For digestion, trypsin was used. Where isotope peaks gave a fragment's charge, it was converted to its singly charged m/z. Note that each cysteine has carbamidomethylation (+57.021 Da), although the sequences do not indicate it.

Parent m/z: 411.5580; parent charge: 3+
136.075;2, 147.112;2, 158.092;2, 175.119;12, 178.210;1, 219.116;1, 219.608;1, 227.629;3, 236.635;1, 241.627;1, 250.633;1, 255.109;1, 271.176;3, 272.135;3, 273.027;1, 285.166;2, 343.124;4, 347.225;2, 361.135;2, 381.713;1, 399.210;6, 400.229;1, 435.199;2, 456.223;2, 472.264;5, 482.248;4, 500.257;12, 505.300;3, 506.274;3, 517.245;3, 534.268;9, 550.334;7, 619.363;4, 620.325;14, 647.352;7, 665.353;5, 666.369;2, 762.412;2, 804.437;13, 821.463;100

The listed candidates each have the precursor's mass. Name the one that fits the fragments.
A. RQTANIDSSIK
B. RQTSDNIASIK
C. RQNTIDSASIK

Best fit: C
Ion types: b and y; matched: 3 for A, 3 for B and 8 for C.

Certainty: 99%
Fragment ions: 147.11 = y1, 241.63 = b4-H2O++, 250.63 = b4++, 285.17 = b2, 347.23 = y3, 399.21 = b3, 472.26 = a4, 482.25 = b4-H2O, 500.26 = b4, 505.30 = y5, 620.33 = y6